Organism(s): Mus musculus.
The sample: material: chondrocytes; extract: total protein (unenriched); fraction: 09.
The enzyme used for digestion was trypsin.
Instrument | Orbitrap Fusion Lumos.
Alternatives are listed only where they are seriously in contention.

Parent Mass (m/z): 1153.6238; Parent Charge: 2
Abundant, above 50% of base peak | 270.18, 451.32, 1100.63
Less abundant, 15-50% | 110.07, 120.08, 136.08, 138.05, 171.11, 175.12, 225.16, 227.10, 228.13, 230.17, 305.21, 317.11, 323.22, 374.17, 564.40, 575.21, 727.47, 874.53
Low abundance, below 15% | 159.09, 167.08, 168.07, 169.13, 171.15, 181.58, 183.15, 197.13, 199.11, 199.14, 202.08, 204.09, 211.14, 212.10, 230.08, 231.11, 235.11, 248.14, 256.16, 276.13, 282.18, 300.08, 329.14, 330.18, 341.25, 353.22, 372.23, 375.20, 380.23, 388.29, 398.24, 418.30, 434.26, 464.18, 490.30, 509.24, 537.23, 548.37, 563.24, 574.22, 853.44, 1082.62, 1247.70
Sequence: IGVVQFSNDVFPEFYLK[+304.2071]
Estimated probability: 0.98
Chemical formula: C105[13C]7H165N21[15N]2O29 | Calculated mass: 2305.2319 Da | Precursor mass error: +0.5 ppm | Cleavages seen: 8 of 16 | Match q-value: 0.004 | Protein's organism: Mus musculus | Order not shown by the fragments: I1-G2, V4-V10, P12-E13
Annotated peaks:
  451.32 y1
  564.40 y2
  727.47 y3
  874.53 y4
  1100.63 y6
  1247.70 y7
  171.11 b2
  270.18 b3
  1082.62 y6-H2O
  256.16 internal GVV
  317.11 internal SND
  329.14 internal NDV
  374.17 internal FPE
  375.20 internal VQF
  464.18 internal FSND
  537.23 internal PEFY
  120.08 imm. F
  136.08 imm. Y
  305.21 whole tag